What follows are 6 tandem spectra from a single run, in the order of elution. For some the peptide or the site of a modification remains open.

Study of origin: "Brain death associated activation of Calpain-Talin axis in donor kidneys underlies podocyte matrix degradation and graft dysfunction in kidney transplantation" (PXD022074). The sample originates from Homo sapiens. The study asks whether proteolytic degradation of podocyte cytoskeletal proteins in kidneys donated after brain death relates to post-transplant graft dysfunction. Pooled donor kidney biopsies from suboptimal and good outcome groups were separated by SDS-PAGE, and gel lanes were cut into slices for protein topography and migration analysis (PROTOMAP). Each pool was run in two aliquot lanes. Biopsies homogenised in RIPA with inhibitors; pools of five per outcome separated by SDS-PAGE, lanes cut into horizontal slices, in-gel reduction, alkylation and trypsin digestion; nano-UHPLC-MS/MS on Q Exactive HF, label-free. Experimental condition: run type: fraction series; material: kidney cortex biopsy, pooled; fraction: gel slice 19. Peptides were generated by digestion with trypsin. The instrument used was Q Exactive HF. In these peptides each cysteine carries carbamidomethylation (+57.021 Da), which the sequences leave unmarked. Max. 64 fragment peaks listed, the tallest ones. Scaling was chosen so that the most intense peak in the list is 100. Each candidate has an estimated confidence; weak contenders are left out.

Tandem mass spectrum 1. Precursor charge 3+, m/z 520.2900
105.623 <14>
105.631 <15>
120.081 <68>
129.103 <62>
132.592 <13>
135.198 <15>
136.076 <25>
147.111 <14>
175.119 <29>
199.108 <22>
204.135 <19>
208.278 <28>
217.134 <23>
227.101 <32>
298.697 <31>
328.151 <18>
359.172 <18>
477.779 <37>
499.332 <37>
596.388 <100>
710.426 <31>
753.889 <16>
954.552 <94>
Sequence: IPETYPFNPPKVR as its M+1 isotope (90%)
Explained peaks: 596.388 y5, 954.552 y8, 120.081 immonium F, 499.332 y4, 477.779 y8++, 227.101 PE internal, 298.697 y5++, 710.426 y6, 175.119 y1, 136.076 immonium Y, 199.108 PE-CO internal, 328.151 PET internal, 359.172 PFN internal

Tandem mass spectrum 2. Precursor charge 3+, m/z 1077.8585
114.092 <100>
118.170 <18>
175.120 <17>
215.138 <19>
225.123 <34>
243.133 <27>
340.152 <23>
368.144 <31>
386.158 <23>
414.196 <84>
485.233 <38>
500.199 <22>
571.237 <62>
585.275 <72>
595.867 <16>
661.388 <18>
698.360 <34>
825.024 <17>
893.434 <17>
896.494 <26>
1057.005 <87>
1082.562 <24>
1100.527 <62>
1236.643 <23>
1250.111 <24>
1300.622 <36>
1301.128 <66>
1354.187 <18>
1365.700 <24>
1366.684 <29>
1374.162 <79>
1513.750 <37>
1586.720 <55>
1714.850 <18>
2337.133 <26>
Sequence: (+42.01)-VTNGAFTGEISPGMIKDCGATWVVLGHSER (40%)
Explained peaks: 114.092 a1, 1057.005 y19++, 414.196 b4, 1374.162 y25++, 585.275 y5, 1301.128 y24++ M+1, 1100.527 y20++, 1586.720 y14, 485.233 b5, 1300.622 y24++, 698.360 y6, 225.123 b2-H2O, 243.133 b2, 896.494 y8, 1082.562 y9, 1250.111 y23++, 340.152 b3-NH3, 1236.643 y11-H2O, 215.138 a2, 1714.850 y15, 175.120 y1

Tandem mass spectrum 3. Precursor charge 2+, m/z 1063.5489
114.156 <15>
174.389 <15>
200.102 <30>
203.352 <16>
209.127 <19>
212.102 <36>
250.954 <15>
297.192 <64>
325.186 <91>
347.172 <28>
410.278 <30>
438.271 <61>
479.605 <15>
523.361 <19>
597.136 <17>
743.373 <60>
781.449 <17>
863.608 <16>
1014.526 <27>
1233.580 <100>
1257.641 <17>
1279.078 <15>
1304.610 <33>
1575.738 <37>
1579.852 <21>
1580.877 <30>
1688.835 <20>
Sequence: PGGLLLGDVAPNFEANT(+27.99)TVGR (20%) / PGGLLLGDVAPNFEANTT(+27.99)VGR (20%)
These differ only in where the modification sits.
Explained peaks under the best match: 1233.580 y11, 325.186 b4, 297.192 a4, 438.271 b5, 1575.738 y15, 212.102 b3, 1304.610 y12, 410.278 a5, 1688.835 y16

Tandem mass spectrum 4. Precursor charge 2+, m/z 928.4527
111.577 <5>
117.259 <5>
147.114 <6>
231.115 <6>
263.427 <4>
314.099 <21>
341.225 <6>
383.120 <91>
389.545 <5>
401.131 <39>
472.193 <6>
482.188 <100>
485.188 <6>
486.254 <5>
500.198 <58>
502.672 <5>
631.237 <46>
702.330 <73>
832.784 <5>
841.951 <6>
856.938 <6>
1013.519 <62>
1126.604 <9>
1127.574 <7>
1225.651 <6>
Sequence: (+26.02)-DGDSVMVLPTIPEEEAK (90%)
Explained peaks: 482.188 b5-H2O, 383.120 b4-H2O, 702.330 y6, 1013.519 y9, 500.198 b5, 631.237 b6, 401.131 b4, 314.099 b3, 1126.604 y10, 231.115 VM internal, 1225.651 y11, 485.188 PEEE internal, 147.114 y1

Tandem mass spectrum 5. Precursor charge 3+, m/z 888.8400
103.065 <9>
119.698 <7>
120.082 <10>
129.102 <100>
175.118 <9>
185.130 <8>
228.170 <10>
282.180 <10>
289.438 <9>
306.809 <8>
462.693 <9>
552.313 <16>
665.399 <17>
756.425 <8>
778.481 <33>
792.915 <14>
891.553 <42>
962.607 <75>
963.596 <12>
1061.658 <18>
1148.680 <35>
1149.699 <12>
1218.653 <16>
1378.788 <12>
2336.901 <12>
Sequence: KVPALKDGDFTLTESVAILLYLTR as its M+1 isotope (90%)
Explained peaks: 962.607 y8, 891.553 y7, 778.481 y6, 1061.658 y9, 665.399 y5, 552.313 y4, 1218.653 y22++, 792.915 b15-H2O++, 1378.788 y12, 228.170 b2, 282.180 PAL internal, 120.082 immonium F, 175.118 y1, 185.130 AL internal

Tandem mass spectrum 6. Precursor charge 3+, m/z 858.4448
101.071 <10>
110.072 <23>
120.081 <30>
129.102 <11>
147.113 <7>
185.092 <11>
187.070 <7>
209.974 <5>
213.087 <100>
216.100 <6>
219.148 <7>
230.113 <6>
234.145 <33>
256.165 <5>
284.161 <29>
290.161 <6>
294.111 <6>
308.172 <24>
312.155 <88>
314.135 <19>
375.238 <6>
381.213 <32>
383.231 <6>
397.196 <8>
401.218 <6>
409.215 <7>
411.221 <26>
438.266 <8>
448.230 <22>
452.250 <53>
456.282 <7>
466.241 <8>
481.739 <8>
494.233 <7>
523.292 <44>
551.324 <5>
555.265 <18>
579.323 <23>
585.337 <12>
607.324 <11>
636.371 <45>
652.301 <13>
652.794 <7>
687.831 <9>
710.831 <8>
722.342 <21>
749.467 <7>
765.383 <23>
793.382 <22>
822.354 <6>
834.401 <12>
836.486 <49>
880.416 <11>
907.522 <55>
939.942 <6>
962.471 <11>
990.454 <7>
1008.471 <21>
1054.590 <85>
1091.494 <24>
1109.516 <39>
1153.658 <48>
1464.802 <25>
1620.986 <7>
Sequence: GIHS(+27.99)AIDASQTPDVVFASILAAFSK (50%)
Explained peaks: 213.087 PD internal, 312.155 PDV internal, 1054.590 y10, 907.522 y9, 452.250 y4, 836.486 y8, 1153.658 y11, 636.371 y6, 523.292 y5, 1109.516 b11, 234.145 y2, 381.213 y3, 120.081 immonium F, 411.221 PDVV internal, 1464.802 y14, 308.172 b3, 765.383 a8, 579.323 a6, 110.072 immonium H, 793.382 b8, 1008.471 b10, 722.342 b7, 314.135 TPD internal, 555.265 b11++, 652.301 b13-H2O++, 185.092 PD-CO internal, 607.324 b6, 880.416 b9, 129.102 y1-H2O, 101.071 immonium Q, 397.196 b8++, 466.241 a5, 710.831 b14++, 990.454 b10-H2O, 147.113 y1, 187.070 S(+27.99)A internal, 652.794 b13-NH3++, 494.233 b5, 290.161 b3-H2O, 216.100 SQ internal, 230.113 QT internal, 256.165 LAA internal